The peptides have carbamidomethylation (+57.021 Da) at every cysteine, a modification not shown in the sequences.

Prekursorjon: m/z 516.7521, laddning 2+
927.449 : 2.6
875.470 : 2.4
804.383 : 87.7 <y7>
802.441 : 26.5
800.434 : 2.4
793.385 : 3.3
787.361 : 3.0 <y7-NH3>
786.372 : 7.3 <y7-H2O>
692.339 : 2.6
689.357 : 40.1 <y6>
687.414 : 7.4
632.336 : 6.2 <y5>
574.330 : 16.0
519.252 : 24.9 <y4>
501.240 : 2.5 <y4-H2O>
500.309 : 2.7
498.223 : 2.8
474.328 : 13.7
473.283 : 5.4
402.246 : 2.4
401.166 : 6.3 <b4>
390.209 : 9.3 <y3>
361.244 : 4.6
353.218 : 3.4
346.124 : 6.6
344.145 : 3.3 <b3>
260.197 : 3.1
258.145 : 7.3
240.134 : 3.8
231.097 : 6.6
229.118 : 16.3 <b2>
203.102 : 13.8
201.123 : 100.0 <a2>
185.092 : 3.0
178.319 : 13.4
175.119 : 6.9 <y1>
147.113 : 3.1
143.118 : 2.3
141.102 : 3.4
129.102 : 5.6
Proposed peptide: DIDGLETNR
Match confidence: high, 99%
Could also be: none found
Precursor error: +1.3 ppm
Bonds covered: 6 of 8
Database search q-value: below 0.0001
Probable second peptide in the scan: TEDLTALNR, charge 2, m/z 516.77; its peaks: 231.097 -> b2; 346.124 -> b3; 402.246 -> y3; 473.283 -> y4; 574.330 -> y5; 687.414 -> y6; 802.441 -> y7

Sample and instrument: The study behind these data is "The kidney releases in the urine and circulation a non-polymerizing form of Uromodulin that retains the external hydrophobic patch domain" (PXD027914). Recorded for this sample: organism: Homo sapiens; method: Orbitrap Fusion Lumos, trypsin digest, EThcD. Digest: trypsin. The spectra were recorded with HCD fragmentation.